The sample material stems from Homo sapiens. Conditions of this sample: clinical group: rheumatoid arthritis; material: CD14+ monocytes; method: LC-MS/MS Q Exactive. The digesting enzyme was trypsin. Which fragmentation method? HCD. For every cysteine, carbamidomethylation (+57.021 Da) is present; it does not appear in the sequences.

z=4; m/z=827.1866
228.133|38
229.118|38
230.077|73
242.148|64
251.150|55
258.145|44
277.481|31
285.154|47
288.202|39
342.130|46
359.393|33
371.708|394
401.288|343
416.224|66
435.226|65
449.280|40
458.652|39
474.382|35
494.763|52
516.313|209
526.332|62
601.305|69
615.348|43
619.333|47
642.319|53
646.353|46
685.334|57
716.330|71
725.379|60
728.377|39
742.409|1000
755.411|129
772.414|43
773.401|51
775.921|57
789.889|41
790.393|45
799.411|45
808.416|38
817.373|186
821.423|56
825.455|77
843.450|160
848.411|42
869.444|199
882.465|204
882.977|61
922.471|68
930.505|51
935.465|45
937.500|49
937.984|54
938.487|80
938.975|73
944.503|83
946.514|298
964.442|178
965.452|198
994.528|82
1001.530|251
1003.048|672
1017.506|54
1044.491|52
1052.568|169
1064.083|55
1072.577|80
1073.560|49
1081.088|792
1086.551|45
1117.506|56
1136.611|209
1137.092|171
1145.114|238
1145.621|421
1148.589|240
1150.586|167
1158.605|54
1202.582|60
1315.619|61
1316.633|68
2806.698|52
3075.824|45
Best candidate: IAKGGVNDNFQ(deam)GVLQNVRFVFGTTPEDILR
Posterior probability: 75%
Other possibilities: IAKGGVNDNFQGVLQNVRFVFGTTPEDILR at M+1, probability 15%; IAKGGVNDN(deam)FQGVLQNVRFVFGTTPEDILR, probability 5%
Protein match: Thrombospondin-1 (THBS1, P07996); Location: 199-228; Organism: Homo sapiens; Observed mass: 3304.717 Da
Interpreted peaks, taking the likeliest candidate:
229.118 DI internal
230.077 ND internal
242.148 LQ internal
288.202 y2
342.130 PED internal
371.708 y6²⁺
401.288 y3
435.226 b9²⁺
516.313 y4
526.332 b6
642.319 b13-H2O²⁺
725.379 y6-NH3
742.409 y6
755.411 b8
775.921 y13²⁺
825.455 y14²⁺
843.450 y7
869.444 b9
882.465 y15²⁺
937.500 y16-H2O²⁺
937.984 y16-NH3²⁺
938.487 y16-NH3²⁺+i
944.503 y8
946.514 y16²⁺
994.528 y17-NH3²⁺
1001.530 y9
1003.048 y17²⁺
1052.568 y18²⁺
1072.577 y19-NH3²⁺
1081.088 y19²⁺
1136.611 y20-H2O²⁺
1137.092 y20-NH3²⁺
1145.621 y20²⁺
1148.589 y10
1202.582 b12